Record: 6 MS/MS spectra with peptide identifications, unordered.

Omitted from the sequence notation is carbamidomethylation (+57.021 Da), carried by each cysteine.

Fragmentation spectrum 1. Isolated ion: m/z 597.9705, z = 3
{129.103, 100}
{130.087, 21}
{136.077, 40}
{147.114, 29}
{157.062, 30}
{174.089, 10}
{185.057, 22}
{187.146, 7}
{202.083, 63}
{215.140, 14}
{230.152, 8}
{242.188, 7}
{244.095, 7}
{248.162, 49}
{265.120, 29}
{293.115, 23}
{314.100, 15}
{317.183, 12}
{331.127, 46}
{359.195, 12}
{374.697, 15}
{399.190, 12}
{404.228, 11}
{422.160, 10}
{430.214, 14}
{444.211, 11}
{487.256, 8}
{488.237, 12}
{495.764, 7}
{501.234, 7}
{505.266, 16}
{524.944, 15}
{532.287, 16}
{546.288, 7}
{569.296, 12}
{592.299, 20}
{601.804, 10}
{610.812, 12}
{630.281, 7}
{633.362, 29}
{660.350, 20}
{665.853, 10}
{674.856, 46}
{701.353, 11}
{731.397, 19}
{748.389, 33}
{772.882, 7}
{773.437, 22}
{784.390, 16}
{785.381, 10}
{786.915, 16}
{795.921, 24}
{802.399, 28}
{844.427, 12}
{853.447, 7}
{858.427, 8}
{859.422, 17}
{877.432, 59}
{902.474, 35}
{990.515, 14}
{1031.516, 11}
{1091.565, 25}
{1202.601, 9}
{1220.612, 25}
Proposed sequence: SNEIKETIEDKQETK
Reliability: almost certain
Other candidates: nothing close
Modifications: none | Bond coverage: 12 of 14
Assigned peaks:
y1	147.114
y2	248.162
y4	505.266
y5	633.362
y5(2+)	317.183
y6	748.389
y6(2+)	374.697
y7	877.432
y8	990.515
y8(2+)	495.764
y9	1091.565
y9(2+)	546.288
y10	1220.612
y10(2+)	610.812
y11(2+)	674.856
y12(2+)	731.397
y13(2+)	795.921
b2	202.083
b3	331.127
b4	444.211
b6	701.353
b7	802.399
b13(2+)	772.882
y1-H2O	129.103
y1-NH3	130.087
y2-H2O	230.152
y3-H2O	359.195
y4-H2O	487.256
y4-NH3	488.237
y7-H2O	859.422
y7-H2O(2+)	430.214
y10-H2O	1202.601
y10-H2O(2+)	601.804
y11-H2O(2+)	665.853
y13-H2O(2+)	786.915
y14-NH3(2+)	844.427
b2-NH3	185.057
b3-NH3	314.100
b7-H2O	784.390
b7-NH3	785.381
a2	174.089
prec-NH3(3+)	592.299
int. TI-CO	187.146
int. TI	215.140
int. IK	242.188
int. NE	244.095
int. EDKQ	501.234

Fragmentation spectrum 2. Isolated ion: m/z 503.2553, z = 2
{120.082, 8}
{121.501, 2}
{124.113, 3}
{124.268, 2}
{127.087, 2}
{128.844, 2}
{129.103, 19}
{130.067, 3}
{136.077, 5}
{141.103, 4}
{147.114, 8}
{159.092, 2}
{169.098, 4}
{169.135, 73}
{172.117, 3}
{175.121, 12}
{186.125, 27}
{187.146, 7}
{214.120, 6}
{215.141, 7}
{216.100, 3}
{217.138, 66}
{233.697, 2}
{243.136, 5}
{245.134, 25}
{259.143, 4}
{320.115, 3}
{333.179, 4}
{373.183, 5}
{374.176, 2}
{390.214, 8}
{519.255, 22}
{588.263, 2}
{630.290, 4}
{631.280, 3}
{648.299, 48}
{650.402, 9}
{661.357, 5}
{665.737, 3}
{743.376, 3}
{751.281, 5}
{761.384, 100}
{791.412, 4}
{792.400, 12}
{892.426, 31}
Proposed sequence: LMLEENTR
Reliability: almost certain
Other candidates: nothing close
Modifications: none | Bond coverage: 6 of 7
Assigned peaks:
y1	175.121
y3	390.214
y4	519.255
y5	648.299
y6	761.384
y7	892.426
b2	245.134
y2-NH3	259.143
y3-NH3	373.183
y5-H2O	630.290
y6-H2O	743.376
a2	217.138
int. LE-CO	215.141
int. NT	216.100
int. LE	243.136
int. MLE	374.176

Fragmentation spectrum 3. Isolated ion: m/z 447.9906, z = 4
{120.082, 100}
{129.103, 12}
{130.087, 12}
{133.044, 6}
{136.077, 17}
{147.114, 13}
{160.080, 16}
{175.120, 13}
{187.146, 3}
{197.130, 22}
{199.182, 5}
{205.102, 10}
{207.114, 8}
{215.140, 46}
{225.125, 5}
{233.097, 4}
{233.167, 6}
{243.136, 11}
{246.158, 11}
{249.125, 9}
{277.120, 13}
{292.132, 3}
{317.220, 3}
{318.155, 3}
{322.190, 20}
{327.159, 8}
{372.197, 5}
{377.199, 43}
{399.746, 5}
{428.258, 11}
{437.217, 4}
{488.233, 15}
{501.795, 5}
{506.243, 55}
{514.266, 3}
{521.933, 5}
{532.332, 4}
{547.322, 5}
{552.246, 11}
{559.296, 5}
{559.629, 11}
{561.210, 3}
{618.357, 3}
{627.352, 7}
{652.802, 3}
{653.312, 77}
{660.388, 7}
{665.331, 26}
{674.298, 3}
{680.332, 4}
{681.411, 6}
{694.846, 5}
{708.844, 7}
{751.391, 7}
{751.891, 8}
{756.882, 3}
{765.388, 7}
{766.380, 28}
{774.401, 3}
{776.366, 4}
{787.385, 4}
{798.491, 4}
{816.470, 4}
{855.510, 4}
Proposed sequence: LLREDCFGPIRDGIK
Reliability: almost certain
Other candidates: nothing close
Modifications: only the fixed ones | Bond coverage: 8 of 14
Assigned peaks:
y1	147.114
y3	317.220
y7	798.491
y7(2+)	399.746
y8	855.510
y8(2+)	428.258
y9(2+)	501.795
y14(3+)	559.296
b5	627.352
b6	787.385
b13(2+)	765.388
y1-H2O	129.103
y1-NH3	130.087
y12-H2O(2+)	694.846
a2	199.182
int. LRED	514.266
int. REDC	561.210
Imm-F	120.082
Imm-C(cam)	133.044

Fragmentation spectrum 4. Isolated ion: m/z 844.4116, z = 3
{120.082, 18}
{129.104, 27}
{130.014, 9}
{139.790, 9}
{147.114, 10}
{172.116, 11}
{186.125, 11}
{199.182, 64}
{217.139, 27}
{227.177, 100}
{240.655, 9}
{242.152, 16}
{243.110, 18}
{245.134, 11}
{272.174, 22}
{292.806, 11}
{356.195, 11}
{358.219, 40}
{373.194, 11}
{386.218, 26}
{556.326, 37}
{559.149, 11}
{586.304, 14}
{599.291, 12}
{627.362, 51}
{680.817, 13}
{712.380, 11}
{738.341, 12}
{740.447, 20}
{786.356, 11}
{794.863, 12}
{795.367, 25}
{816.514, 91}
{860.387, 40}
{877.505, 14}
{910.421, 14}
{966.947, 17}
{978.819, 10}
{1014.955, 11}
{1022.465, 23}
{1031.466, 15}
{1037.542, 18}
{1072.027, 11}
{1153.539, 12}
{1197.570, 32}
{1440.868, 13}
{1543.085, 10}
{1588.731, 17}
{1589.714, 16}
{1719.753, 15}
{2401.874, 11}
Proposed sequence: LLMLQNVMNNYCCHIAGLNPR
Reliability: almost certain
Other candidates: nothing close
Modifications: only the fixed ones | Bond coverage: 14 of 20
Assigned peaks:
y2	272.174
y3	386.218
y5	556.326
y6	627.362
y7	740.447
y8	877.505
y9	1037.542
y10	1197.570
y10(2+)	599.291
y11(2+)	680.817
y13	1588.731
y13(2+)	794.863
y14	1719.753
y14(2+)	860.387
y16(2+)	966.947
b2	227.177
b3	358.219
y13-NH3(2+)	786.356
y17-NH3(2+)	1022.465
a2	199.182
int. LM-CO	217.139
int. LQ	242.152
int. QN	243.110
int. LM	245.134
int. LQN	356.195
int. MLQ	373.194

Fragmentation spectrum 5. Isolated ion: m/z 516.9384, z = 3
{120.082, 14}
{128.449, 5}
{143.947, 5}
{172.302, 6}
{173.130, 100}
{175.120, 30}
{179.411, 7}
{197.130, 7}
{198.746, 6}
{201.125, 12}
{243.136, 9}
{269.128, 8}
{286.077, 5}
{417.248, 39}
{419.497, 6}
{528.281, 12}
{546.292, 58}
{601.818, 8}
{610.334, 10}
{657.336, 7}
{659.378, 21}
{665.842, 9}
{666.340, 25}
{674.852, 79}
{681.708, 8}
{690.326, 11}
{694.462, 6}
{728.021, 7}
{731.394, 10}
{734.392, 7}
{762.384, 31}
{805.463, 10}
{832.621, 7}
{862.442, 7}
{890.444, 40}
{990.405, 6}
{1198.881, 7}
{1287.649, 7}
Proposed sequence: SLERFEQIELER
Reliability: almost certain
Other candidates: nothing close
Modifications: none | Bond coverage: 8 of 11
Assigned peaks:
y1	175.120
y3	417.248
y4	546.292
y5	659.378
y9(2+)	610.334
y10(2+)	674.852
y11(2+)	731.394
b2	201.125
b6	762.384
b7	890.444
y4-H2O	528.281
y9-NH3(2+)	601.818
y10-H2O(2+)	665.842
y10-NH3(2+)	666.340
a2	173.130
a6	734.392
int. LE	243.136
Imm-F	120.082

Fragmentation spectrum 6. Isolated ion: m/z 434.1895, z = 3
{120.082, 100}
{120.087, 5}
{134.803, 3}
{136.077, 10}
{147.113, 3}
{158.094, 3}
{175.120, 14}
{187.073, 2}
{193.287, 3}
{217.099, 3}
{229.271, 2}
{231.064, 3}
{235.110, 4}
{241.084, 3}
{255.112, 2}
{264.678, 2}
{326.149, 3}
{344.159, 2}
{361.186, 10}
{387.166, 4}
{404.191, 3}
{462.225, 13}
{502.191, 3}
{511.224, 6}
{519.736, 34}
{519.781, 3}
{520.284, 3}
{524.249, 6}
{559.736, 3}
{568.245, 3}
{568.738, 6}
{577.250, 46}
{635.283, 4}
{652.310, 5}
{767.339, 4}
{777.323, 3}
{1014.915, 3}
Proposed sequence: FDDRDQYGER
Reliability: almost certain
Other candidates: nothing close
Modifications: none | Bond coverage: 8 of 9
Assigned peaks:
y1	175.120
y3	361.186
y4	524.249
y5	652.310
y6	767.339
y7(2+)	462.225
y8(2+)	519.736
y9(2+)	577.250
b6	777.323
y1-NH3	158.094
y3-NH3	344.159
y5-NH3	635.283
y8-NH3(2+)	511.224
y9-H2O(2+)	568.245
y9-NH3(2+)	568.738
a2	235.110
int. GE	187.073
int. DD	231.064
int. DDR	387.166
int. DDRD	502.191
Imm-F	120.082
Imm-Y	136.077

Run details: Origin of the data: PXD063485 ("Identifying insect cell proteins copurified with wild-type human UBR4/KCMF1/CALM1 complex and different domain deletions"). The specimen is from Trichoplusia ni. Experimental condition: strain: High Five cells; material: purified recombinant human UBR4/KCMF1/CALM1 complex with copurified insect proteins; extract: HisTrap affinity and size-exclusion purification. The digesting enzyme was trypsin. These are HCD spectra acquired on Orbitrap Exploris 480.